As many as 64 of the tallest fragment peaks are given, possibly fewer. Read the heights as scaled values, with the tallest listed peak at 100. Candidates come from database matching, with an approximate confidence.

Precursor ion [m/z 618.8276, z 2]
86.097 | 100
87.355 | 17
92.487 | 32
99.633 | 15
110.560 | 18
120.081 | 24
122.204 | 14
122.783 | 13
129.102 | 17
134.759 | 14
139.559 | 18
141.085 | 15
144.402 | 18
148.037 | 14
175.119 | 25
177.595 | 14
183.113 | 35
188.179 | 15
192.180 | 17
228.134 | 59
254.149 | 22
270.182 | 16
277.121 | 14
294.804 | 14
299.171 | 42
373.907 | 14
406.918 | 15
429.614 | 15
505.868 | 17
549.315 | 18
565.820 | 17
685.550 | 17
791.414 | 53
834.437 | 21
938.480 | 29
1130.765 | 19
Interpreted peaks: y1 = 175.12; y4 = 549.32; y7 = 791.41; y8 = 938.48; b2 = 228.13; b3 = 299.17; immonium L/I = 86.10; immonium F = 120.08
Candidate peptides:
1. LNAFGNAFLNR, secure, 99%
Precursor error: -0.4 ppm | Backbone bonds with an ion: 5 of 10 | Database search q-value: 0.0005

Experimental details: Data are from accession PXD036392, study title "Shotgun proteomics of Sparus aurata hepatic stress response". The sample was taken from Sparus aurata. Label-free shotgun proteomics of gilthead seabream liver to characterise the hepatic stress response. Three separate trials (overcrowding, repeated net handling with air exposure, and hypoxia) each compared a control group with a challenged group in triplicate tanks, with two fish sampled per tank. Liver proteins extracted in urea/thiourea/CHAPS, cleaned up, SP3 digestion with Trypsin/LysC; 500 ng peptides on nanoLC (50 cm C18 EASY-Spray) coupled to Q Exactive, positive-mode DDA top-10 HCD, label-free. Sample conditions: material: liver; trial: hypoxia; time: 48 h. Digestion enzyme: trypsin. Run on Q Exactive.